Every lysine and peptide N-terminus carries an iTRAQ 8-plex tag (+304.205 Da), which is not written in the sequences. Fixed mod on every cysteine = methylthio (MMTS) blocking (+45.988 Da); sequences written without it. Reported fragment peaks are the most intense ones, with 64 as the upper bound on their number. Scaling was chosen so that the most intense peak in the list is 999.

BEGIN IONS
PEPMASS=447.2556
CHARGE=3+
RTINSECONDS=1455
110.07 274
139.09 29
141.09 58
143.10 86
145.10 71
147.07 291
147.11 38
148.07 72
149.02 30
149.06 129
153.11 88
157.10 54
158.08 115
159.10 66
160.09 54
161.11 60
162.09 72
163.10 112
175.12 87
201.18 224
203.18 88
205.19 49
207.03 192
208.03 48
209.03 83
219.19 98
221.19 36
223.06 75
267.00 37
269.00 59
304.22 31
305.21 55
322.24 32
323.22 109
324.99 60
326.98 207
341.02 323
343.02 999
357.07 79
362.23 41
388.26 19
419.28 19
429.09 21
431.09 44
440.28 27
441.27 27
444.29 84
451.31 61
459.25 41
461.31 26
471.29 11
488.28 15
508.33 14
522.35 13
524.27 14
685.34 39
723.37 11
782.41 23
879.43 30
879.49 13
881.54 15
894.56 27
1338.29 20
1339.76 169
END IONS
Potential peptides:
* RPPPEHFR	fairly high
Mods: only the fixed ones; Chemical formula: C54[13C]7H94N19[15N]O14; Calculated mass: 1338.7464 Da; Intensity explained: 13%; Cleavages seen: 5 of 7; From protein: RNA-binding protein 12B (RBM12B, Q8IXT5)
Annotated peaks:
175.12,y1
459.25,y3
685.34,y5
782.41,y6
461.31,b1
881.54,b5
441.27,b5(2+)
1339.76,precursor
110.07,immonium H

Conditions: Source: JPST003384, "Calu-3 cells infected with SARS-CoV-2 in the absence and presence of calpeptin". The sample is from Homo sapiens. The digestion used trypsin. MS instrument: TripleTOF 5600.